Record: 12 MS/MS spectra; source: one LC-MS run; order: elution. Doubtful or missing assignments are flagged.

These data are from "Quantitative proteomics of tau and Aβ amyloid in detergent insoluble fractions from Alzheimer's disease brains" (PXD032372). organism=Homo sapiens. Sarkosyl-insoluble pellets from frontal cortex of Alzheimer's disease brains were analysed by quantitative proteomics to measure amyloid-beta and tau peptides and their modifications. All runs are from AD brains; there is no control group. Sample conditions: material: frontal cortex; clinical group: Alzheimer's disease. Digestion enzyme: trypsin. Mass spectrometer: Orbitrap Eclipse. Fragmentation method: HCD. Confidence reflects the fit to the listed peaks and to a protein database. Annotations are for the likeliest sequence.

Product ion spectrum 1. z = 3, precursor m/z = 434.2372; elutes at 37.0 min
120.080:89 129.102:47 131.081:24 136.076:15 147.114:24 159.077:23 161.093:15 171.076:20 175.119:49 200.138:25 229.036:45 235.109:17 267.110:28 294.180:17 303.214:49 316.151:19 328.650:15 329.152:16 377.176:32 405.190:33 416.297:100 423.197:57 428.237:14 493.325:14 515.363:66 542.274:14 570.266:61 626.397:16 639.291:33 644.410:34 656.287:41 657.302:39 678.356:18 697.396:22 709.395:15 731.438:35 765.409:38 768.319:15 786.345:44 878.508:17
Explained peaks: 416.297 is y(3); 120.080 is Imm-F; 515.363 is y(4); 570.266 is b(4); 423.197 is b(3); 175.119 is y(1); 303.214 is y(2); 786.345 is b(6); 657.302 is b(5); 731.438 is y(6); 644.410 is y(5); 405.190 is b(3)-18; 639.291 is b(5)-18; 267.110 is b(2); 200.138 is y(3)-17^2; 316.151 is internal SEV; 235.109 is internal FS; 878.508 is y(7); 329.152 is b(5)^2; 626.397 is y(5)-18; 768.319 is b(6)-18; 542.274 is a(4); 428.237 is precursor-18^3
Best hit: HEK[Formyl]FSEVLKR
Reliability: 0.85
Other possibilities: [Formyl]-HEKFSEVLKR [0.05]
Too few site-determining ions to place the modification firmly.
Bond coverage: 8 of 9; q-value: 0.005; From protein: Creatine kinase B-type (CKB, P12277)

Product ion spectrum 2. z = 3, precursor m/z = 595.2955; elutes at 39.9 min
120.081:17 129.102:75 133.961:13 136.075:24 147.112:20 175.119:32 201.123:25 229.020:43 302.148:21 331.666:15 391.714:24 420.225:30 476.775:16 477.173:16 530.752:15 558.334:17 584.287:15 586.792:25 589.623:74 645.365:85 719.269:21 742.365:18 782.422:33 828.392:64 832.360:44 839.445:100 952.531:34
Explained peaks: 839.445 is y(7); 645.365 is y(5); 589.623 is precursor-17^3; 828.392 is y(14)^2; 832.360 is b(7); 952.531 is y(8); 782.422 is y(6); 175.119 is y(1); 420.225 is y(7)^2; 391.714 is y(6)^2; 719.269 is b(6); 742.365 is y(12)^2; 558.334 is y(4); 476.775 is y(8)^2
Best hit: KGDEC[Carbamidomethyl]ELLGHSK[Formyl]NIR
Reliability: 0.85
Bond coverage: 9 of 14; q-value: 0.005; From protein: Elongation factor Tu, mitochondrial (TUFM, P49411)

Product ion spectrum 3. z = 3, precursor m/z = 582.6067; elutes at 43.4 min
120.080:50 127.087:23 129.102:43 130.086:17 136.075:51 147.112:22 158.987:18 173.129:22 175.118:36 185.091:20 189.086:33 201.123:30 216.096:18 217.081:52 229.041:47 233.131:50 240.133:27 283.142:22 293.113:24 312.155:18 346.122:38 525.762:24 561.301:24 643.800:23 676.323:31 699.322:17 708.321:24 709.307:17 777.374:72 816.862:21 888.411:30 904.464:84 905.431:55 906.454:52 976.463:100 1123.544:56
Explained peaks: 976.463 is y(8); 777.374 is y(6); 1123.544 is y(9); 905.431 is y(7); 217.081 is internal SE; 136.075 is Imm-Y; 120.080 is Imm-F; 346.122 is internal SEE; 175.118 is y(1); 189.086 is internal SE-28; 676.323 is y(5); 888.411 is y(7)-17; 201.123 is b(2); 293.113 is internal EY; 708.321 is y(11)^2; 561.301 is y(4); 643.800 is y(10)^2; 173.129 is a(2); 312.155 is b(3)-18; 699.322 is y(11)-18^2
Best hit: ISEEYFAQTDEEKR isolated at M+1
Reliability: 0.99
Bond coverage: 10 of 13; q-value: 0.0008; From protein: High affinity cAMP-specific and IBMX-insensitive 3',5'-cyclic phosphodiesterase 8B (PDE8B, O95263)

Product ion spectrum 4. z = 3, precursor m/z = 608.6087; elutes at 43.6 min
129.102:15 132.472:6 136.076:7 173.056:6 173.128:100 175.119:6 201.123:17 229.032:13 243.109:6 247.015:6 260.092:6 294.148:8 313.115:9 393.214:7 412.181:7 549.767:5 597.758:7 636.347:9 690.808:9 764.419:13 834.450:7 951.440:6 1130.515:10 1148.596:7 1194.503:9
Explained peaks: 173.128 is a(2); 201.123 is b(2); 129.102 is y(1)-18; 1130.515 is y(9)-64; 1194.503 is y(9); 690.808 is y(11)^2; 294.148 is y(2); 597.758 is y(9)^2; 393.214 is y(3)-64; 136.076 is Imm-Y; 173.056 is internal DG
Best hit: SLDGASVN[Deamidated]ENHEIYM[Oxidation]K
Reliability: 0.45
Other possibilities: SLDGASVNEN[Deamidated]HEIYM[Oxidation]K [0.35]
Too few site-determining ions to place the modification firmly.

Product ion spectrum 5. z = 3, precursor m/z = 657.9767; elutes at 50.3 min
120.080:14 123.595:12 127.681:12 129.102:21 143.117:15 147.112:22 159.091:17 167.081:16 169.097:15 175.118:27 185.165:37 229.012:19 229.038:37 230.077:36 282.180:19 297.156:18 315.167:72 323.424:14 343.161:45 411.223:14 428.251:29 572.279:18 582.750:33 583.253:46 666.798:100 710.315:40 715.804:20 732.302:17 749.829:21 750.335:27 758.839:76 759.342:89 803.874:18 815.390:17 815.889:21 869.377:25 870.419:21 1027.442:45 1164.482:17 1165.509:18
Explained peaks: 666.798 is y(11)^2; 759.342 is y(13)^2+i; 758.839 is y(13)^2; 315.167 is a(4); 583.253 is y(9)^2+i; 1027.442 is y(8); 343.161 is b(4); 710.315 is y(12)^2; 230.077 is b(3); 582.750 is y(9)^2; 175.118 is y(1); 750.335 is y(13)-17^2; 869.377 is y(6); 815.889 is y(14)^2+i; 749.829 is y(13)-18^2; 572.279 is y(4); 815.390 is y(14)^2; 732.302 is y(5); 1164.482 is y(9); 169.097 is internal PA; 120.080 is Imm-F
Best hit: GN[Deamidated]GLIPSPAHSAHC[Carbamidomethyl]SFYR
Reliability: 0.90
Bond coverage: 11 of 17; From protein: Serine/threonine-protein kinase DCLK2 (DCLK2, Q8N568)

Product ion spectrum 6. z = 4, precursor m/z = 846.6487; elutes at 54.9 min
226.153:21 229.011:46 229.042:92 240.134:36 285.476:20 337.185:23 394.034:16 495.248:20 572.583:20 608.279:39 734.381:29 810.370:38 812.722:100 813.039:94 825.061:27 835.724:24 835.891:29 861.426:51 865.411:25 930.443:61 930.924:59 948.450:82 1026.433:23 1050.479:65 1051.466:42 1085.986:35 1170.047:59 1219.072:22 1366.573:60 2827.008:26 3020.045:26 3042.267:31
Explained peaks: 812.722 is y(26)^3; 948.450 is b(10); 1050.479 is y(22)^2; 930.443 is b(10)-18; 1366.573 is y(14); 930.924 is y(19)^2; 1170.047 is y(25)^2; 861.426 is b(9); 608.279 is b(6); 810.370 is y(8); 240.134 is internal PAA; 1085.986 is y(23)^2; 337.185 is internal PPAA; 1026.433 is y(10); 226.153 is internal PK
Best hit: GSTHPQPGVSPPAAPAAPGPKDGPGETDAFGN[Deamidated]SEGK
Reliability: 0.80

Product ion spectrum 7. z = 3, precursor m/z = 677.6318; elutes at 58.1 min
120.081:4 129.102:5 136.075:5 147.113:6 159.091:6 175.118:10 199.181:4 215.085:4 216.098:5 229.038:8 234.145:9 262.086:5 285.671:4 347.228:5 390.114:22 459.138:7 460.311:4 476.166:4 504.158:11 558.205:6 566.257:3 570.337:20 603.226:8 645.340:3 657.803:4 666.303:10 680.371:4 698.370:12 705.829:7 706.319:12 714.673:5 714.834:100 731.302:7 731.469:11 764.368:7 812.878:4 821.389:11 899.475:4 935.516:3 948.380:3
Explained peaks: 714.834 is y(12)^2; 390.114 is b(3); 706.319 is y(12)-17^2; 698.370 is y(5); 504.158 is b(4); 821.389 is y(14)^2; 175.118 is y(1); 666.303 is y(11)^2; 603.226 is b(5); 764.368 is y(13)^2; 705.829 is y(12)-18^2; 262.086 is internal M[Oxidation]N; 812.878 is y(14)-17^2; 215.085 is a(2); 566.257 is y(9)^2
Best hit: C[Pyro-carbamidomethyl]VM[Oxidation]NVPSLC[Carbamidomethyl]GTDHTERR
Reliability: 0.40

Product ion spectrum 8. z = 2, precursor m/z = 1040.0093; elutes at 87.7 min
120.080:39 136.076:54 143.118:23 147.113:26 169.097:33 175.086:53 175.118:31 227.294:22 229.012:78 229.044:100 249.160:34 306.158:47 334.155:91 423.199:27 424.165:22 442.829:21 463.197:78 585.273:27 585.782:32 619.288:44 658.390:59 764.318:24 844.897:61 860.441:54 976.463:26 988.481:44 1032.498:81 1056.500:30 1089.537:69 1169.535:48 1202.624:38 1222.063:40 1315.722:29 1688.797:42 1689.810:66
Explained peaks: 1089.537 is y(9); 1689.810 is y(14)+i; 136.076 is Imm-Y; 860.441 is y(7); 988.481 is y(8); 619.288 is y(5); 1688.797 is y(14); 1202.624 is y(10); 249.160 is a(2); 1315.722 is y(11); 147.113 is y(1); 764.318 is b(6)
Best hit: YLNDEELITQQLN[Deamidated]DLEK
Reliability: 0.90
Bond coverage: 8 of 16; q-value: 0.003; From protein: SRC kinase signaling inhibitor 1 (SRCIN1, Q9C0H9)

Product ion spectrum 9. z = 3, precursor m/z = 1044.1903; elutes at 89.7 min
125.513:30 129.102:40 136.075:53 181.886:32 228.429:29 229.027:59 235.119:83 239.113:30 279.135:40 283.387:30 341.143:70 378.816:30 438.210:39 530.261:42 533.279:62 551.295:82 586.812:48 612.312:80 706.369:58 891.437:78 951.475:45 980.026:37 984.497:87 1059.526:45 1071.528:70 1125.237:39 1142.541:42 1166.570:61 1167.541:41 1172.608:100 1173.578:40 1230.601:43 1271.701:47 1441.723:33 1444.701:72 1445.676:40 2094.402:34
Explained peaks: 1172.608 is b(11); 984.497 is y(8); 235.119 is internal PH; 551.295 is b(5); 612.312 is y(5); 891.437 is b(8); 1444.701 is y(14); 341.143 is internal PQD; 1071.528 is y(9); 533.279 is b(5)-18; 706.369 is internal PFQPHV; 136.075 is Imm-Y; 586.812 is b(11)^2; 1059.526 is b(10); 530.261 is b(10)^2; 279.135 is y(2); 438.210 is b(4); 239.113 is internal HT
Best hit: AQHTLPQDPAIVQSSLGSASASPFQPHVPY
Reliability: 0.90
Bond coverage: 10 of 29; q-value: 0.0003; From protein: Protein LSM14 homolog B (LSM14B, Q9BX40); Termini: one end was not made by the enzyme

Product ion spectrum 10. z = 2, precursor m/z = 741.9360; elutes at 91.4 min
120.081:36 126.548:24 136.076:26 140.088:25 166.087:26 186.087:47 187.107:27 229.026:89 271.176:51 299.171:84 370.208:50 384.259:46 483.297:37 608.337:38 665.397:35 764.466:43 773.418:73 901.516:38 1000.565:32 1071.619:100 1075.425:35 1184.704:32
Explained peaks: 1071.619 is y(11); 299.171 is b(4); 773.418 is y(8); 271.176 is a(4); 186.087 is b(3); 901.516 is y(9); 483.297 is b(6); 120.081 is Imm-F; 1184.704 is y(12); 166.087 is y(1)
Best hit: GGALLAVKPLGPTAAF
Reliability: 0.90
Bond coverage: 7 of 15; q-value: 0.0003; From protein: Phosphatidylinositol 4-phosphate 5-kinase type-1 gamma (PIP5K1C, O60331); Termini: one end was not made by the enzyme

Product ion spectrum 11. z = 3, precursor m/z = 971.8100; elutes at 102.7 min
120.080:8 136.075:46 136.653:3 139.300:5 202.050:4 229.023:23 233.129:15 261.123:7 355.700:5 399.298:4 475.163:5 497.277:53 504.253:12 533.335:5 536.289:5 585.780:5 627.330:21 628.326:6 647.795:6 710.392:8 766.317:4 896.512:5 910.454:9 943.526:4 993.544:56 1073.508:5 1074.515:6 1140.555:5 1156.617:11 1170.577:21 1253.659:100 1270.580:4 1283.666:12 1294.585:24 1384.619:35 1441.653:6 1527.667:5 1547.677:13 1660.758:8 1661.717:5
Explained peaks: 1253.659 is y(11); 993.544 is y(9); 497.277 is y(9)^2; 136.075 is Imm-Y; 1384.619 is b(12); 627.330 is y(11)^2; 233.129 is internal PY-28; 1547.677 is b(13); 1156.617 is y(10); 910.454 is b(8); 120.080 is Imm-F; 1660.758 is b(14); 710.392 is y(6); 261.123 is internal PY; 475.163 is b(4); 1140.555 is b(10); 355.700 is y(6)^2; 896.512 is y(8)
Best hit: C[Pyro-carbamidomethyl]SFPPPLKTEEDYIPYPSVHEVLGR
Reliability: 0.35

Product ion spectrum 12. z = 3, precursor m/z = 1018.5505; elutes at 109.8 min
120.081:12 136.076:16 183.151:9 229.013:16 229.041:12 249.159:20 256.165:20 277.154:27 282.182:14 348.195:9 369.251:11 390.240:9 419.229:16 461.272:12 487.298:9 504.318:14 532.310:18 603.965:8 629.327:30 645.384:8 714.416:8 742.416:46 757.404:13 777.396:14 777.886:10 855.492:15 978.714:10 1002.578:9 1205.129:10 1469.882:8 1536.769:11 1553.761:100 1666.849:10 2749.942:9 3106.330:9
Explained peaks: 1553.761 is y(13); 629.327 is internal PLAFEA; 277.154 is b(2); 249.159 is a(2); 256.165 is internal LAA; 532.310 is b(5); 136.076 is Imm-Y; 419.229 is internal YLAA; 777.396 is y(13)^2; 282.182 is internal ALP; 504.318 is a(5); 757.404 is y(6); 120.081 is Imm-F; 461.272 is b(4); 369.251 is internal LAAL; 1666.849 is y(14); 390.240 is b(3)
Best hit: LYLAALPLAFEALIPNLDEIDHLSC[Carbamidomethyl]IK isolated at M+1
Reliability: 0.90
Bond coverage: 7 of 26; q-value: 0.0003; From protein: Rho GTPase-activating protein 35 (ARHGAP35, Q9NRY4)